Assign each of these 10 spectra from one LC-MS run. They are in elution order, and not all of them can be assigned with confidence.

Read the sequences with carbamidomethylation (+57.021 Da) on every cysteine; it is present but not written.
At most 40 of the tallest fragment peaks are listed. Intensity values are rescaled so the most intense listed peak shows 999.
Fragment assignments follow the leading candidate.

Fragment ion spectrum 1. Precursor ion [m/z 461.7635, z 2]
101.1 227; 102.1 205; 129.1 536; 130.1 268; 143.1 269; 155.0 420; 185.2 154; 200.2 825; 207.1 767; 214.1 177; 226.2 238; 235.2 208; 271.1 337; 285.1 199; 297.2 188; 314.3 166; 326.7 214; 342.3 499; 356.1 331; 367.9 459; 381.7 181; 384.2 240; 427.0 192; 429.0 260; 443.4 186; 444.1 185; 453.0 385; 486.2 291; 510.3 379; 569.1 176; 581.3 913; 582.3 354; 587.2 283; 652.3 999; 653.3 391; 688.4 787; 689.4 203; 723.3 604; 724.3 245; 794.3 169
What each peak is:
101.1,a_2
129.1,b_2
155.0,y_1
200.2,b_3
226.2,y_2
271.1,b_4
297.2,y_3
314.3,a_5
326.7,y_8++
342.3,b_5
367.9,y_4
453.0,precursor-H2O++
510.3,y_6
581.3,y_7
582.3,y_7 isotope
652.3,y_8
653.3,y_8 isotope
723.3,y_9
724.3,y_9 isotope
794.3,y_10
Peptide: GAAAAAAAAAAK(+8.01) - 0.99

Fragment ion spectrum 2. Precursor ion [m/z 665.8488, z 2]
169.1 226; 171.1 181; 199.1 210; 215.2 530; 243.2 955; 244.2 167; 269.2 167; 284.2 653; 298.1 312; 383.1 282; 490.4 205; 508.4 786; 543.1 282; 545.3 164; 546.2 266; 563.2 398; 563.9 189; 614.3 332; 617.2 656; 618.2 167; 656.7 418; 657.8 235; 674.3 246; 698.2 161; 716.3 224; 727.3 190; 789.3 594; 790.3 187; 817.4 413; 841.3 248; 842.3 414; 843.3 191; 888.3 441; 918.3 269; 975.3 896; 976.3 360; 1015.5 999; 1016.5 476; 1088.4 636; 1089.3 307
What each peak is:
215.2,a_2
243.2,b_2
383.1,y_3
546.2,y_4
656.7,precursor-H2O++
674.3,y_5
789.3,y_6
790.3,y_6 isotope
888.3,y_7
975.3,y_8
976.3,y_8 isotope
1088.4,y_9
1089.3,y_9 isotope
Peptide: LEISVDQYPTR(+10.01) - 0.99

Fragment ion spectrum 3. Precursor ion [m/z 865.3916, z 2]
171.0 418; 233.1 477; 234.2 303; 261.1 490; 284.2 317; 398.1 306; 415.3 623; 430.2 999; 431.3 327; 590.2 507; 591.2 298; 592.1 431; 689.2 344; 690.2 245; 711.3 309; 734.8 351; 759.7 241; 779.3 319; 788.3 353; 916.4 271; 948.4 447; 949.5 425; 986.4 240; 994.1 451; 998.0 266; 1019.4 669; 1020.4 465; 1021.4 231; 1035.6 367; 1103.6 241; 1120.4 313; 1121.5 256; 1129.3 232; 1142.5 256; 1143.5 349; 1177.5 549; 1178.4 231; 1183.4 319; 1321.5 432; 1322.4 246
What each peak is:
233.1,a_2
261.1,b_2
430.2,y_4
431.3,y_4 isotope
590.2,y_5
689.2,y_6
734.8,y_14++
788.3,y_7
948.4,y_8
1019.4,y_9
1020.4,y_9 isotope
1120.4,y_10
1121.5,y_10 isotope
1177.5,y_11
1178.4,y_11 isotope
1321.5,y_13
1322.4,y_13 isotope
Peptide: EMFGSGTACVVCPVSK as its M+1 isotope - 0.99

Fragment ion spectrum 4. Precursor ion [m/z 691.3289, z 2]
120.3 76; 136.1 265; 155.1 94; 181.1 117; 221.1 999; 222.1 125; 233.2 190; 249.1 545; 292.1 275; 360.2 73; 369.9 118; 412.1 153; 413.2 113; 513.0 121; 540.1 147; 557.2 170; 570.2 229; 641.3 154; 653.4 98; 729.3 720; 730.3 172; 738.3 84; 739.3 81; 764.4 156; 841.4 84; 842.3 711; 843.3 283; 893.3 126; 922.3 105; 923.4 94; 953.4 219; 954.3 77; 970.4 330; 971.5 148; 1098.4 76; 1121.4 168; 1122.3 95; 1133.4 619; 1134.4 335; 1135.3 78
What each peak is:
136.1,immonium Y
155.1,y_1
221.1,a_2
249.1,b_2
412.1,b_3
540.1,b_4
557.2,y_4
653.4,b_5
729.3,y_6
730.3,y_6 isotope
842.3,y_7
843.3,y_7 isotope
953.4,y_8-NH3
954.3,y_8-NH3 isotope
970.4,y_8
971.5,y_8 isotope
1098.4,b_9
1133.4,y_9
1134.4,y_9 isotope
Peptide: TFYQIGDSWEK(+8.01) - 0.99

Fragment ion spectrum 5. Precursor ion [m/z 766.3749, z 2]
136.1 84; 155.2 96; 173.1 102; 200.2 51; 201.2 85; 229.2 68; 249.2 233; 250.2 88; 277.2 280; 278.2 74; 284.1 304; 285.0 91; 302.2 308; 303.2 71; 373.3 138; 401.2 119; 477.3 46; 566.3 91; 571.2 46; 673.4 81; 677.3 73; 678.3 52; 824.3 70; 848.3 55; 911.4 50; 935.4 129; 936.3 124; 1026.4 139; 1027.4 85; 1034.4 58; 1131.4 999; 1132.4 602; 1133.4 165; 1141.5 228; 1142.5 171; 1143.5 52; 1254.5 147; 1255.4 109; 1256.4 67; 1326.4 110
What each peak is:
155.2,b_2-H2O
173.1,b_2
284.1,b_3-H2O
302.2,b_3
373.3,a_4
401.2,b_4
566.3,y_9++
848.3,y_6
935.4,y_7
1034.4,y_8
1131.4,y_9
1132.4,y_9 isotope
Peptide: ATEVPVSWESFNR(+10.01) - 0.99

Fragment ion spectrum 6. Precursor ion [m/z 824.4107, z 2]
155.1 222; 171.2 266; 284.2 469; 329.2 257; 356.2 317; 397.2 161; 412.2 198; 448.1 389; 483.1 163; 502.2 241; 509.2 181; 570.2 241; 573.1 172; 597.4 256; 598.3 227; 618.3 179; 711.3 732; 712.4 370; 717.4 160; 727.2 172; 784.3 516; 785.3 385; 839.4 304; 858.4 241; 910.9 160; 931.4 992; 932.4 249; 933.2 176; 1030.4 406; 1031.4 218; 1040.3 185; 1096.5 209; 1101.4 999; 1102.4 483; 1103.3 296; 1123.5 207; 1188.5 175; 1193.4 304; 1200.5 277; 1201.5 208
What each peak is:
155.1,y_1
284.2,y_2
412.2,y_3
448.1,b_4
618.3,b_6
717.4,b_7
727.2,y_6
784.3,y_7
931.4,y_8
932.4,y_8 isotope
1030.4,y_9
1031.4,y_9 isotope
1101.4,y_10
1102.4,y_10 isotope
1123.5,b_11
1200.5,y_11
1201.5,y_11 isotope
Peptide: FDGQVAVFGSDLQEK(+8.01) - 0.99

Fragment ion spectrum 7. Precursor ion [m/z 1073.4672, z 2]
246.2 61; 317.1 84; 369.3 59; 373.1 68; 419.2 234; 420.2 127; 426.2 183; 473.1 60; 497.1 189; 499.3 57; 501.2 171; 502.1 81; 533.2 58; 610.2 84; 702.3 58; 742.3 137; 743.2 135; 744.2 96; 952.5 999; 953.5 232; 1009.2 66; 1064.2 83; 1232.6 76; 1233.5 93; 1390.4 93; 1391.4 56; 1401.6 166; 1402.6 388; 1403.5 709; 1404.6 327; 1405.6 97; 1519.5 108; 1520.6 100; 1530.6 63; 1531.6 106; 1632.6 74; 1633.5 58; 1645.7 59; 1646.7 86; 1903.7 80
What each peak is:
246.2,y_2
317.1,y_3
497.1,b_6-NH3
501.2,y_5
610.2,b_7-NH3
742.3,y_7-NH3
1064.2,precursor-H2O++
1390.4,y_12
1391.4,y_12 isotope
1519.5,y_13
1520.6,y_13 isotope
1632.6,y_14
1633.5,y_14 isotope
1645.7,b_15
Peptide: CPGAGALEDEEEEEELAAAR - 0.90

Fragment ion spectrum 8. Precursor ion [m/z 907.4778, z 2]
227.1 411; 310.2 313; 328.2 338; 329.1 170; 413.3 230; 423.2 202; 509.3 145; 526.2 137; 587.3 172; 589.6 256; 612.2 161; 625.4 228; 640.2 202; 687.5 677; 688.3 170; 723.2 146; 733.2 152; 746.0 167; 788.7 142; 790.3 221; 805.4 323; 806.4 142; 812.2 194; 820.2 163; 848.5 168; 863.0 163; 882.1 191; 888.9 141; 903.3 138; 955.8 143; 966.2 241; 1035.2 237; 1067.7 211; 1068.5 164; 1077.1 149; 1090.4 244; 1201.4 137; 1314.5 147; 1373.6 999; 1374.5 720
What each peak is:
227.1,b_2
310.2,b_3-H2O
328.2,b_3
413.3,a_4
423.2,b_4-H2O
687.5,y_13++
1373.6,y_13
1374.5,y_13 isotope
Peptide: IITIPPFLAYGEDGDGK(+8.01) - 0.60

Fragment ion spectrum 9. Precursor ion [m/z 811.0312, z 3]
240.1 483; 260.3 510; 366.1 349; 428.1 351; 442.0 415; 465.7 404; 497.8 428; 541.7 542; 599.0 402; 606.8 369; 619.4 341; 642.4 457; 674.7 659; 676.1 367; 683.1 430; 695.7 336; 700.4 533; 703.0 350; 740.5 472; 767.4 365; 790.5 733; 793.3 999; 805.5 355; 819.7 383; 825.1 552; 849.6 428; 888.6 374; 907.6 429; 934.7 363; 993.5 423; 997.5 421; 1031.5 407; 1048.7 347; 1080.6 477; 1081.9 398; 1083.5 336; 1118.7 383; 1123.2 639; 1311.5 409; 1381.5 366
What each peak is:
497.8,b_14++
541.7,b_15++
767.4,y_13++
805.5,y_6
888.6,y_17++
Peptide: AAARGGGGGGGGAPSQGQACCRPCGR as its M+1 isotope - 0.55

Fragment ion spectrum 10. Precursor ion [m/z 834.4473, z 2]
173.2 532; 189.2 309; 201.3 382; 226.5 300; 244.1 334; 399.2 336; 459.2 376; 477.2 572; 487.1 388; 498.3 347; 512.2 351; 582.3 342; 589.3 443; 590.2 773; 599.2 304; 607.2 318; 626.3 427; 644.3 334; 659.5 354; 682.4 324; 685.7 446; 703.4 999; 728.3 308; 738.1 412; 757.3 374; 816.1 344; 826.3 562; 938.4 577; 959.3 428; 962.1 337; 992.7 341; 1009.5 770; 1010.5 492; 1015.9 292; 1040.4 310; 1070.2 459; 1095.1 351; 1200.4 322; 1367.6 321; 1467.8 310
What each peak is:
399.2,y_3
512.2,y_4
626.3,y_11++
938.4,y_8
1009.5,y_9
1010.5,y_9 isotope
1467.8,y_13
Peptide: SLTDELALVDVLEDK(+8.01) - 0.45

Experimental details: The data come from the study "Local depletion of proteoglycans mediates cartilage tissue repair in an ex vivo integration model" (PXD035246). The sample under study is from Sus scrofa domesticus. Porcine articular cartilage explants were injured (cut) or left uninjured and cultured to study how damaged cartilage surfaces integrate. Newly synthesized proteins were labelled by pulsed SILAC (heavy arginine and lysine for 7 days after a light pre-culture) and the integration tissue was analysed by proteomics. Sample conditions: material: articular cartilage explant; medium: SILAC DMEM with 10% dialyzed FBS, heavy arginine and lysine. Digestion: trypsin. Tandem mass spectra were obtained on Orbitrap Fusion Lumos by means of HCD fragmentation. Expect fragment mass errors of up to 0.5 m/z.